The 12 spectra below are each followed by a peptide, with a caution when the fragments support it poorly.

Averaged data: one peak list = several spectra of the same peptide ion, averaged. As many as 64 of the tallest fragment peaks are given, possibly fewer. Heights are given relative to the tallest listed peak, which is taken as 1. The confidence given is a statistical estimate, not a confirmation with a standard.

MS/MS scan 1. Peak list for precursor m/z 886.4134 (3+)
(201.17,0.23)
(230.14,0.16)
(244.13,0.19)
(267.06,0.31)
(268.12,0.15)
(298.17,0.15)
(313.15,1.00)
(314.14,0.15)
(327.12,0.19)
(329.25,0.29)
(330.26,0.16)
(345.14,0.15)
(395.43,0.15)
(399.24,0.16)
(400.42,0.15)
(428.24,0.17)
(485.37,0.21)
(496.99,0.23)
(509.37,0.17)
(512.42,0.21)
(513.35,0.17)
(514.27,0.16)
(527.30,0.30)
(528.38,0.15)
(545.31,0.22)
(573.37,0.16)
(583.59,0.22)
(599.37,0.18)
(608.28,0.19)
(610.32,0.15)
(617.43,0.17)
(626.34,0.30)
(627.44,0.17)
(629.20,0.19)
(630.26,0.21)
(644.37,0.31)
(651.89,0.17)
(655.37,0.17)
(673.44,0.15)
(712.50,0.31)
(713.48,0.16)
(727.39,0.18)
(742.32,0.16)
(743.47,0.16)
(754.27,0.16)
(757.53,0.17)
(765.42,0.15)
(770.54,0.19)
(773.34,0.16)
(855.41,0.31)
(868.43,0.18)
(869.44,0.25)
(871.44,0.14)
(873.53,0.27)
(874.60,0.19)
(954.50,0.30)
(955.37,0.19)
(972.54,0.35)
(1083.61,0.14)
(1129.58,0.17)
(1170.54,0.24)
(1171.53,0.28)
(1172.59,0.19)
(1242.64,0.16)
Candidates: {"TVQDTVTQVIEQNMNGIDNLMYM": "90%"}
Monoisotopic mass: 2656.2183 Da
Peak identities:
  201.17 b2
  313.15 y2
  329.25 b3
  527.30 b5-H2O
  545.31 b5
  626.34 b6-H2O
  644.37 b6
  727.39 b7-H2O
  855.41 b8-H2O
  873.53 b8
  874.60 b8 isotope
  954.50 b9-H2O
  955.37 b9-H2O isotope
  972.54 b9

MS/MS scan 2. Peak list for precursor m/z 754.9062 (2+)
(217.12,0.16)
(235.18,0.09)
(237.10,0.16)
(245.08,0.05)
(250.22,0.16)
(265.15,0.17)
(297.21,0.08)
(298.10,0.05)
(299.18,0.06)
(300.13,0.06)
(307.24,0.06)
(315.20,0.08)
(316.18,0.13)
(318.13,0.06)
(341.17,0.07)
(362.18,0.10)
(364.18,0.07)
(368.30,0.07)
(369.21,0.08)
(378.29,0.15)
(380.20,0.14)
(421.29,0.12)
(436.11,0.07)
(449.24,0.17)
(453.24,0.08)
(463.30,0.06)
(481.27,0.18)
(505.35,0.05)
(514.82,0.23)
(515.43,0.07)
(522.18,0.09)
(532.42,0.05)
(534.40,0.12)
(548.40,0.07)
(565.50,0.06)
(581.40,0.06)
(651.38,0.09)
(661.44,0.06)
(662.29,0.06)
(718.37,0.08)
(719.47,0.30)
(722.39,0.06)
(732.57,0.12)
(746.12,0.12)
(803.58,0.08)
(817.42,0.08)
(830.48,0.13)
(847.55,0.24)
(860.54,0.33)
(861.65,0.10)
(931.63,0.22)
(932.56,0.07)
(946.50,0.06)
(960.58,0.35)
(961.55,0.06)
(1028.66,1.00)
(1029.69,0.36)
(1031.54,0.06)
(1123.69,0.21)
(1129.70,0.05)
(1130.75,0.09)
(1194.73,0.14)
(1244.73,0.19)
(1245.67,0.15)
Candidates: {"YTDTPAGAAL[Label:13C(6)]VAAGPK": "99%"}
Monoisotopic mass: 1507.7978 Da
Protein match: Phosphoenolpyruvate carboxykinase (ATP) (pckA, P22259)
Residues: 524-539
Peak identities:
  237.10 a2
  265.15 b2
  362.18 b3-H2O
  380.20 b3
  453.24 a4
  463.30 b4-H2O
  481.27 b4
  514.82 y12^2+
  565.50 y13^2+
  661.44 y7
  732.57 y8
  746.12 prec-H2O^2+
  803.58 y9
  830.48 b9-H2O
  860.54 y10
  861.65 y10 isotope
  931.63 y11
  932.56 y11 isotope
  1028.66 y12
  1029.69 y12 isotope
  1129.70 y13
  1244.73 y14
  1245.67 y14 isotope

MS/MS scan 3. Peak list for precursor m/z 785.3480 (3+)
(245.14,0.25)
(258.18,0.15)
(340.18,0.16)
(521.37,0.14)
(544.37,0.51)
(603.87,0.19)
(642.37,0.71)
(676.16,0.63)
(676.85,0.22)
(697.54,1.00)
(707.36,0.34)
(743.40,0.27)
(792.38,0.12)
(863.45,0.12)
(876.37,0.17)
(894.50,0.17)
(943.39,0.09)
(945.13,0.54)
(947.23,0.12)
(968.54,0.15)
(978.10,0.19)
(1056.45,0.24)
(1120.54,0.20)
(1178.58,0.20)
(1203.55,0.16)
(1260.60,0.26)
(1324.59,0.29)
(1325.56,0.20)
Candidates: {"YTHFDAGTHGFNAQTPM[Oxidation]WEK": "90%"}
Monoisotopic mass: 2353.0222 Da
Protein match: UPF0304 protein YfbU (yfbU, P0A8W8)
Residues: 117-136
Peak identities:
  258.18 y2-H2O
  521.37 a4
  544.37 b10^2+
  697.54 y18^3+
  707.36 a6
  792.38 b7
  894.50 y16-H2O^2+
  947.23 b17^2+
  1120.54 y9
  1324.59 y11
  1325.56 y11 isotope

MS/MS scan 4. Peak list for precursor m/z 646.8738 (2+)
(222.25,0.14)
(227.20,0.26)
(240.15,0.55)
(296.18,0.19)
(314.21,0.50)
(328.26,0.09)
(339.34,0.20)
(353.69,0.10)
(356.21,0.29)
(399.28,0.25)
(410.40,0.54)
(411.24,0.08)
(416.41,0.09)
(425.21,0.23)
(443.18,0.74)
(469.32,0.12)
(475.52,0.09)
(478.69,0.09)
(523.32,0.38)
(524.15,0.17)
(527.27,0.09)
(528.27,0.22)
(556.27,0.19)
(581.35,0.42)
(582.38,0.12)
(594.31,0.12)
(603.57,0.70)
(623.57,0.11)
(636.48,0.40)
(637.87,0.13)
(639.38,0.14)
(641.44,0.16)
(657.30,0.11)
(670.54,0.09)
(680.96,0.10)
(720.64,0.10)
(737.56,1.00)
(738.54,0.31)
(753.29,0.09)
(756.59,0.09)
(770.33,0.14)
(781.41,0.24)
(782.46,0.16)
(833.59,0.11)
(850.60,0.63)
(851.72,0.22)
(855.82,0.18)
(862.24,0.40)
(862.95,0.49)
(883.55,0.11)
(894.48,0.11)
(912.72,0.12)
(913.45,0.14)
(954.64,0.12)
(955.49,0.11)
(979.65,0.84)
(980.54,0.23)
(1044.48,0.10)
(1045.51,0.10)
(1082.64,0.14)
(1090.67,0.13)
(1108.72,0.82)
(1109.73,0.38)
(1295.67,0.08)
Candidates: {"SPEEITLL[Label:13C(6)]AVSK": "99%"}
Monoisotopic mass: 1291.7331 Da
Protein match: Pyridoxal phosphate homeostasis protein (yggS, P67080)
Residues: 25-36
Peak identities:
  296.18 b3-H2O
  314.21 b3
  425.21 b4-H2O
  443.18 b4
  523.32 y5
  524.15 y5 isotope
  528.27 a5
  556.27 b5
  603.57 y11^2+
  636.48 y6
  637.87 prec-H2O^2+
  639.38 b6-H2O
  657.30 b6
  737.56 y7
  738.54 y7 isotope
  770.33 b7
  833.59 y8-NH3
  850.60 y8
  851.72 y8 isotope
  979.65 y9
  980.54 y9 isotope
  1090.67 y10-H2O
  1108.72 y10
  1109.73 y10 isotope

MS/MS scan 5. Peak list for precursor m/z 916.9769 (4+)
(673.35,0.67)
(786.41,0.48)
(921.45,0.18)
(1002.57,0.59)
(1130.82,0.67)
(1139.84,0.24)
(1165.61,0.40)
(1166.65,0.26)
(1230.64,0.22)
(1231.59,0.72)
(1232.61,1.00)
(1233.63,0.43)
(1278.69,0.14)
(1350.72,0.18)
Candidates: {"SDVLFNFNKATLKPEGQAALDQLYSQLSNLDPK": "60%"}
Peak identities:
  673.35 y6
  786.41 y7
  1130.82 b21^2+
  1350.72 b12

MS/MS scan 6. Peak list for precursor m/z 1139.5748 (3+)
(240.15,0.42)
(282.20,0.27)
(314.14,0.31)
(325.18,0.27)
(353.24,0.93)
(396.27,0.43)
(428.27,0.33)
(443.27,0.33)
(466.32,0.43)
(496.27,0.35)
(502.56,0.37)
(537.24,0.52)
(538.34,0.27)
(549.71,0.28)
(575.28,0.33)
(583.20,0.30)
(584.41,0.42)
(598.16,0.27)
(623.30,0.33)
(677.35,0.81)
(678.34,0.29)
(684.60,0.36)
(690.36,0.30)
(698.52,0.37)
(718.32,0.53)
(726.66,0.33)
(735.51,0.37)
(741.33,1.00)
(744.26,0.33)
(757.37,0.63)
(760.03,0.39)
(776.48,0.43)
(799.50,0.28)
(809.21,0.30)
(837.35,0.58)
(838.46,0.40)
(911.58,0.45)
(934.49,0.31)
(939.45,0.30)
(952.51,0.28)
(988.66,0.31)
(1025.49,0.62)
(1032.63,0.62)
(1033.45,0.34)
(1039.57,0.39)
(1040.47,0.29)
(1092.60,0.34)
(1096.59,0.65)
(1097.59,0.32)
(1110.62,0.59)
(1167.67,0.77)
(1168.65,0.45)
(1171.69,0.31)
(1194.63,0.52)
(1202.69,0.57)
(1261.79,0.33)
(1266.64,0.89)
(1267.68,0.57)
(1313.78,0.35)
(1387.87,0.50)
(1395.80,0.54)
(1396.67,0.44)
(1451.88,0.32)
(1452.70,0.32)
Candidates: {"TPGHPEVGYTAGVETTTGPL[Label:13C(6)]GQGIANAVGM[Oxidation]AIAEK": "90%"}
Monoisotopic mass: 3415.7025 Da
Protein match: Transketolase 1 (tktA, P27302)
Residues: 97-131
Peak identities:
  584.41 b12^2+
  698.52 b14^2+
  718.32 b7
  735.51 y7
  799.50 b16^2+
  1039.57 b10
  1040.47 b10 isotope
  1110.62 b11
  1167.67 b12
  1168.65 b12 isotope
  1266.64 b13
  1267.68 b13 isotope
  1395.80 b14
  1396.67 b14 isotope

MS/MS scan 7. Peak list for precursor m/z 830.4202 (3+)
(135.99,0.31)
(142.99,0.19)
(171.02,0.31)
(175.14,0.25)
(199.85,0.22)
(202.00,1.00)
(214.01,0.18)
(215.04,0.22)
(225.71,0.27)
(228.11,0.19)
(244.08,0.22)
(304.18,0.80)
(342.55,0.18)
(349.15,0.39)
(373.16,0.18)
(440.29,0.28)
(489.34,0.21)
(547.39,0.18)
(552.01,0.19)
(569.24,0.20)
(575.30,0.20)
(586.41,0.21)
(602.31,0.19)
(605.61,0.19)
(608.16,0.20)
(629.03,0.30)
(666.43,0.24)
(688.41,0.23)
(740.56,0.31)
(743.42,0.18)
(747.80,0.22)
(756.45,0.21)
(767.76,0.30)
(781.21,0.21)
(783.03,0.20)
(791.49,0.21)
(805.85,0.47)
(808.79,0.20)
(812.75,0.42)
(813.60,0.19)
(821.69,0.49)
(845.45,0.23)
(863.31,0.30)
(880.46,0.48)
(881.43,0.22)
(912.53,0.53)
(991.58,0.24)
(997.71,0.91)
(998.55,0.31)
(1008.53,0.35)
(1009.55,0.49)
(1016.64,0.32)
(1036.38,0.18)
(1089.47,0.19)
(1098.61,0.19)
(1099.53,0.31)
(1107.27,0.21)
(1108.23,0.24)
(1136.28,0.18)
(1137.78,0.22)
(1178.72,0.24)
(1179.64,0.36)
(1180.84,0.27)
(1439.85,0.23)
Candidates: {"SNFFGLVDGLNFAVQYLGKN[Deamidated]ER": "99%"}
Monoisotopic mass: 2488.2387 Da
Protein match: Outer membrane porin F (ompF, P02931)
Residues: 164-185
Peak identities:
  135.99 immonium Y
  175.14 y1
  202.00 b2
  304.18 y2
  349.15 b3
  547.39 y4
  666.43 b6
  805.85 y14^2+ or b15^2+
  880.46 y7 or b8
  912.53 y16^2+
  991.58 y8-NH3
  997.71 y18^2+
  1008.53 y8
  1036.38 b19^2+
  1178.72 y10
  1439.85 y12

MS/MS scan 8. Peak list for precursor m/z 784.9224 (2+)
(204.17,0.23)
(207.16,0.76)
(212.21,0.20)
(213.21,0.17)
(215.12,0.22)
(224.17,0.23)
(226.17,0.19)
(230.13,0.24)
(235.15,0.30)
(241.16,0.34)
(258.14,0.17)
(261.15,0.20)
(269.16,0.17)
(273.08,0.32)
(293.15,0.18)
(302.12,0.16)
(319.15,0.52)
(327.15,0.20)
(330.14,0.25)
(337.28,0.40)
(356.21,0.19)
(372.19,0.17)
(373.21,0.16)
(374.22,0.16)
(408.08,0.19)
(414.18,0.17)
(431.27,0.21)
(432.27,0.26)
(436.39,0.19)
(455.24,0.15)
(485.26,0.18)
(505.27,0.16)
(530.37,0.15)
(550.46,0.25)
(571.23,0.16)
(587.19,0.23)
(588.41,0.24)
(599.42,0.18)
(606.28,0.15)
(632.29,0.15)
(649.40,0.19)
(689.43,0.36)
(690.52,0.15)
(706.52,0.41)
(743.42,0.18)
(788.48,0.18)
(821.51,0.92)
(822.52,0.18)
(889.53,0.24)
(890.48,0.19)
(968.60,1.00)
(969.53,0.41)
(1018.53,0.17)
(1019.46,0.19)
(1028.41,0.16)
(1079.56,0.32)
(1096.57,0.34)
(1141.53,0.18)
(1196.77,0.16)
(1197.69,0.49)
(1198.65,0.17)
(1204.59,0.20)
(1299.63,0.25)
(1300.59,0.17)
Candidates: {"VSGQTQFN[Deamidated]GVNVL[Label:13C(6)]AK": "99%"}
Monoisotopic mass: 1567.8302 Da
Protein match: Flagellin (fliC, P04949)
Residues: 126-140
Peak identities:
  226.17 b3-H2O
  337.28 y3
  372.19 b4
  436.39 y4
  455.24 b5-H2O
  550.46 y5
  599.42 y11^2+
  649.40 y6
  689.43 y7-NH3
  690.52 y7-NH3 isotope
  706.52 y7
  821.51 y8
  822.52 y8 isotope
  968.60 y9
  969.53 y9 isotope
  1019.46 b10
  1096.57 y10
  1197.69 y11
  1198.65 y11 isotope
  1204.59 a12

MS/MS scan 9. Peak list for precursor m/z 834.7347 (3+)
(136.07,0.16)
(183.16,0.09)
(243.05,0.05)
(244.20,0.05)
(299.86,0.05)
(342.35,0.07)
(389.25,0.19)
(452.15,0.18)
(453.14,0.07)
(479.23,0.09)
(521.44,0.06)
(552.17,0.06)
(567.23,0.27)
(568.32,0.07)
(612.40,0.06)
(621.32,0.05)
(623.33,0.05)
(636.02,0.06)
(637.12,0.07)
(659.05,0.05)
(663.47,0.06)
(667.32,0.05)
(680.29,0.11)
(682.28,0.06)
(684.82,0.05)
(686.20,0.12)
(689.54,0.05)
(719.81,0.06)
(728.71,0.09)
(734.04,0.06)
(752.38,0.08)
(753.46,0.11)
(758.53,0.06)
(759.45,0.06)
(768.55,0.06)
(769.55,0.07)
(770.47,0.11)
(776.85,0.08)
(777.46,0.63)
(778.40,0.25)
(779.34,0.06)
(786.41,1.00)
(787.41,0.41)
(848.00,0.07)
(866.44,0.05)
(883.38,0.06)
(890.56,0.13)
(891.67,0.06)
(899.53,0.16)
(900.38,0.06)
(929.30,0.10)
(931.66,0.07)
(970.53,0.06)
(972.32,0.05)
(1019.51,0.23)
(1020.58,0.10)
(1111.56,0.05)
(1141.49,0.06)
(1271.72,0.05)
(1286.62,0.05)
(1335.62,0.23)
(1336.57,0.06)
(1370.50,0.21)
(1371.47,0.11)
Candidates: {"VNNEGTHFELDGGIELPLN[Deamidated]GGYR": "99%"}
Monoisotopic mass: 2501.1823 Da
Protein match: sn-glycerol-3-phosphate import ATP-binding protein UgpC (ugpC, P10907)
Residues: 247-269
Peak identities:
  136.07 immonium Y
  389.25 y7^2+
  452.15 y4
  453.14 y4 isotope
  567.23 y5
  568.32 y5 isotope
  680.29 y6
  686.20 b13^2+
  752.38 b7
  759.45 y7-H2O
  777.46 y7
  778.40 y7 isotope
  890.56 y8
  891.67 y8 isotope
  899.53 b8
  900.38 b8 isotope
  1019.51 y9
  1020.58 y9 isotope
  1141.49 b10
  1370.50 b13
  1371.47 b13 isotope

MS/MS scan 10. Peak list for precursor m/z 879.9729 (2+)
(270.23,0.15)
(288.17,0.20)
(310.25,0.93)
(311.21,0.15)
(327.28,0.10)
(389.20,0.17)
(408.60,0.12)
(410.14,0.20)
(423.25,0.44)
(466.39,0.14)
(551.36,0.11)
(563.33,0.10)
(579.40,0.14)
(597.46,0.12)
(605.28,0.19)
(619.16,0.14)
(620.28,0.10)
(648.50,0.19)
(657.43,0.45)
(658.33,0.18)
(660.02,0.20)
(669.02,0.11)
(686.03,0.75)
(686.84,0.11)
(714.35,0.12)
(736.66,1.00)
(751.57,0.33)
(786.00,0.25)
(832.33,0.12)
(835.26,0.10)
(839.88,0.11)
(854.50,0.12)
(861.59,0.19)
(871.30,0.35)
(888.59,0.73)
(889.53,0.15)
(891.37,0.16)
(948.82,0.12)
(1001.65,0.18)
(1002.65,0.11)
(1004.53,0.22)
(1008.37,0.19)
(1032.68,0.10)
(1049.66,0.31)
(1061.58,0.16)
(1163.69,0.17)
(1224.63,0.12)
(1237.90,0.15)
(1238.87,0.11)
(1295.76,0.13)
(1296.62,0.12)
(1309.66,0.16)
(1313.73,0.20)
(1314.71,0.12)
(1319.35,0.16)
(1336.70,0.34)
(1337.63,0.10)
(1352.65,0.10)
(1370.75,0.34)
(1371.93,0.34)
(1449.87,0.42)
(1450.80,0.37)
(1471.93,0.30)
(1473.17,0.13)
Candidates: {"TSVTGPNTLHGTAVIYK": "99%"}
Monoisotopic mass: 1757.9312 Da
Protein match: Multiple stress resistance protein BhsA (bhsA, P0AB40)
Residues: 69-85
Peak identities:
  270.23 b3-H2O
  288.17 b3
  310.25 y2
  389.20 b4
  423.25 y3
  657.43 b7
  658.33 b7 isotope
  669.02 b14^2+
  686.03 y13^2+
  736.66 y14^2+
  751.57 y7
  786.00 y15^2+
  854.50 b9-NH3
  871.30 prec-H2O^2+
  888.59 y8
  889.53 y8 isotope
  1001.65 y9
  1002.65 y9 isotope
  1008.37 b10
  1295.76 y12-H2O
  1296.62 y12-H2O isotope
  1313.73 y12
  1314.71 y12 isotope
  1336.70 b14
  1337.63 b14 isotope
  1370.75 y13
  1371.93 y13 isotope
  1449.87 b15
  1450.80 b15 isotope
  1471.93 y14

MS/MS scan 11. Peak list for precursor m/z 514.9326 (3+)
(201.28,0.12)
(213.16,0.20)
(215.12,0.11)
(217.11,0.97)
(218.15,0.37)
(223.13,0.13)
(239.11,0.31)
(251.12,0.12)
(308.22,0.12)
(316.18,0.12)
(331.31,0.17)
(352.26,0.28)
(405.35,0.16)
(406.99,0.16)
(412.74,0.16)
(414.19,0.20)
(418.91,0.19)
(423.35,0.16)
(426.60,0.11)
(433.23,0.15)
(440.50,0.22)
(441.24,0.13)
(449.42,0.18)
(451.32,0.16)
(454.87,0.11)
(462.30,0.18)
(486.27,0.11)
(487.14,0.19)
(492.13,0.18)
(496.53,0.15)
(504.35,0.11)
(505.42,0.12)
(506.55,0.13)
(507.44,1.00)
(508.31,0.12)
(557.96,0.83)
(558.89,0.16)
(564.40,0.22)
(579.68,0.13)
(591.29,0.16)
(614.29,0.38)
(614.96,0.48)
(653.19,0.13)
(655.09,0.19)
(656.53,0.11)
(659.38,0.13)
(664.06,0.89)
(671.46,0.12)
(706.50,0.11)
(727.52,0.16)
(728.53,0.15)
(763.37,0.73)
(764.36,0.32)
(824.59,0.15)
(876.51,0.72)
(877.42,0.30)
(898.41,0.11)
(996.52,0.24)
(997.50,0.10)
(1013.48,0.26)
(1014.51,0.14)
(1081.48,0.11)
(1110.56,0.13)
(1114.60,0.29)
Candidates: {"SEVLTHIGN[Deamidated]EMLAK": "99%"}
Monoisotopic mass: 1541.7759 Da
Protein match: PTS system galactitol-specific EIIA component (gatA, P69828)
Residues: 16-29
Peak identities:
  217.11 b2
  218.15 y2
  316.18 b3
  331.31 y3
  462.30 y4
  486.27 y13^3+
  507.44 y9^2+
  557.96 y10^2+
  591.29 y5
  614.29 y11^2+
  664.06 y12^2+
  706.50 y6
  763.37 y7
  764.36 y7 isotope
  876.51 y8
  877.42 y8 isotope
  996.52 y9-NH3
  997.50 y9-NH3 isotope
  1013.48 y9
  1014.51 y9 isotope
  1081.48 b10
  1114.60 y10

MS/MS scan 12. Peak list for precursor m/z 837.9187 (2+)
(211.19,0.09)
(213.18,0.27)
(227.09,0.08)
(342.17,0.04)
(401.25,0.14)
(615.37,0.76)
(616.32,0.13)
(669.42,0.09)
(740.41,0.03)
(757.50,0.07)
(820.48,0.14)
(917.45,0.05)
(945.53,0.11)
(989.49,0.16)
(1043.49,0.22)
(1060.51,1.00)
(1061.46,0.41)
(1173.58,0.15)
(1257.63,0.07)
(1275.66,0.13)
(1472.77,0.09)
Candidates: {"RVEAVMAGMDITPER": "90%"}
Monoisotopic mass: 1673.8229 Da
Protein match: Putative ABC transporter arginine-binding protein 2 (artI, P30859)
Residues: 80-94
Peak identities:
  401.25 y3
  615.37 y5
  616.32 y5 isotope
  669.42 b6-NH3
  740.41 b7-NH3
  757.50 b7
  917.45 a9
  945.53 b9
  989.49 y9
  1043.49 b10-NH3
  1060.51 b10
  1061.46 b10 isotope
  1173.58 b11
  1257.63 b12-NH3
  1472.77 a14

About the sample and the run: The analysed material came from Escherichia coli. The method of fragmentation was HCD. The fragment scans are low resolution (about ±0.5 m/z).